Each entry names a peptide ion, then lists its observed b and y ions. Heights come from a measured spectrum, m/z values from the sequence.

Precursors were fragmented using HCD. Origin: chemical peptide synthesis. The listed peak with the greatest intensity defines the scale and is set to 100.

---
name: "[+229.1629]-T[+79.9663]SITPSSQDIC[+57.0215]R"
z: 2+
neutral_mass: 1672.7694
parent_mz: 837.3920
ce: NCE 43
mz: [175.119,335.150,411.184,448.234,563.261,611.300,691.319,778.351,865.383,962.436,1063.484,1176.568,1263.600]
intensity: [59,19,9,100,9,3,4,9,7,36,9,5,10]
ann: ["y1+","y2+","b1+","y3+","y4+","b3+","y5+","y6+","y7+","y8+","y9+","y10+","y11+"]

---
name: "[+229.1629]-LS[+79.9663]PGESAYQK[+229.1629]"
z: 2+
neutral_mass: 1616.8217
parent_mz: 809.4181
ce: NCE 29
mz: [343.254,376.276,504.334,510.253,554.795,664.327,667.398,738.435,793.369,825.467,954.509,1011.531,1108.584,1114.502,1242.561,1275.582]
intensity: [29,26,17,31,2,3,18,12,9,29,7,6,100,3,3,2]
ann: ["b1+","y1+","y2+","b2+","y8++","b4+","y3+","y4+","b5+","y5+","y6+","y7+","y8+","b8+","b9+","y9+"]

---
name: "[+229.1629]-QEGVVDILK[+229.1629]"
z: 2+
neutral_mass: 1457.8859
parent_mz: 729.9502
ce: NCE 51
mz: [358.229,359.239,376.276,487.271,489.360,544.293,602.444,643.361,717.471,742.430,857.457]
intensity: [99,12,47,77,18,100,7,31,3,8,25]
ann: ["b1+","y4++","y1+","b2+","y2+","b3+","y3+","b4+","y4+","b5+","b6+"]

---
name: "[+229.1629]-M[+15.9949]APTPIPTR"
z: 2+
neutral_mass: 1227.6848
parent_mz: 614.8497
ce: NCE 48
mz: [175.119,276.167,373.219,377.206,391.232,448.243,486.303,545.295,583.356,646.343,684.404,781.457,852.494]
intensity: [100,5,55,23,3,18,3,1,82,11,3,26,27]
ann: ["y1+","y2+","y3+","b1+","y7++","b2+","y4+","b3+","y5+","b4+","y6+","y7+","y8+"]

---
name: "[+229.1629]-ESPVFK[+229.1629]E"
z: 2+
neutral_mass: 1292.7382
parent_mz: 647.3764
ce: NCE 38
mz: [359.213,446.245,505.318,543.298,573.850,642.366,652.387,751.455,789.434,848.508,935.540]
intensity: [100,82,36,6,48,43,53,9,23,87,62]
ann: ["b1+","b2+","y2+","b3+","b6++","b4+","y3+","y4+","b5+","y5+","y6+"]

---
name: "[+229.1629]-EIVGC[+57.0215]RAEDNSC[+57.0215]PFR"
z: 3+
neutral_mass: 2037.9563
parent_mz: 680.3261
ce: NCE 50
mz: [175.119,322.187,359.213,419.240,472.297,472.763,571.365,572.803,579.271,628.387,630.316,666.303,687.338,730.854,780.346,788.417,895.373,1024.415,1095.452,1259.625]
intensity: [53,5,100,19,67,5,28,4,6,20,22,6,7,1,20,4,6,4,4,2]
ann: ["y1+","y2+","b1+","y3+","b2+","b6++","b3+","b8++","y4+","b4+","b9++","y5+","b10++","b11++","y6+","b5+","y7+","y8+","y9+","b9+"]

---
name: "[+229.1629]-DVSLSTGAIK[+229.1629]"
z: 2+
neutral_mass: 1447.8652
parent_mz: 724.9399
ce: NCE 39
mz: [345.197,376.276,444.266,489.360,531.298,560.397,617.418,644.382,718.466,731.414,805.498,889.483,918.582,960.520,1005.614,1073.604,1104.683]
intensity: [100,80,41,33,42,14,34,35,31,29,37,17,15,37,31,25,27]
ann: ["b1+","y1+","b2+","y2+","b3+","y3+","y4+","b4+","y5+","b5+","y6+","b7+","y7+","b8+","y8+","b9+","y9+"]

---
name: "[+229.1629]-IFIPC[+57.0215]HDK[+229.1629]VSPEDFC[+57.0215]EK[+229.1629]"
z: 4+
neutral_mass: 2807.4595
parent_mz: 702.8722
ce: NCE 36
mz: [333.178,343.254,376.276,406.712,490.323,490.616,499.278,505.318,523.639,552.650,556.792,577.273,585.001,603.407,620.789,628.015,650.333,665.349,666.357,700.460,715.380,735.421,736.027,768.723,784.955,812.417,828.471,848.953,860.490,906.466,927.444,941.518,974.996,997.549,999.032,1055.011,1056.487,1072.566,1103.537,1112.576,1152.582,1153.540,1240.572,1339.640]
intensity: [12,23,60,3,56,49,5,72,39,34,32,9,5,100,1,15,4,75,75,1,8,17,3,2,18,33,24,16,26,17,26,7,15,1,25,2,9,5,6,6,2,28,14,4]
ann: ["y3++","b1+","y1+","y4++","b2+","b8+++","b6++","y2+","b9+++","b10+++","b7++","y7++","b11+++","b3+","y8++","b12+++","y12+++","y3+","b13+++","b4+","b14+++","b8++","y14+++","b15+++","b9++","y4+","b10++","y10++","b5+","y11++","y5+","b12++","y12++","b6+","b13++","y13++","y6+","b14++","y14++","b7+","b15++","y7+","y8+","y9+"]

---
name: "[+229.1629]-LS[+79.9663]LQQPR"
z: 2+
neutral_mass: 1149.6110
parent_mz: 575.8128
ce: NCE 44
mz: [175.119,272.172,343.254,400.230,528.289,641.373,751.395]
intensity: [53,100,69,23,24,32,6]
ann: ["y1+","y2+","b1+","y3+","y4+","y5+","b4+"]

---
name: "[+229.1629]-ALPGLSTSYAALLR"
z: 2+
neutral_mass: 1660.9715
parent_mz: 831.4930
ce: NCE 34
mz: [175.119,288.203,301.207,401.287,414.291,472.324,511.344,543.361,568.366,624.851,681.450,706.425,768.482,793.457,869.529,894.504,956.561,981.536,1094.620,1119.625,1151.642,1190.662,1248.695,1261.699,1361.779,1374.783,1487.867]
intensity: [17,2,78,2,100,2,2,2,4,5,6,2,3,3,2,3,3,7,2,1,5,3,70,4,10,3,2]
ann: ["y1+","y2+","b1+","y3+","b2+","y4+","b3+","y5+","b4+","y12++","b5+","y6+","b6+","y7+","b7+","y8+","b8+","y9+","y10+","b9+","y11+","b10+","y12+","b11+","y13+","b12+","b13+"]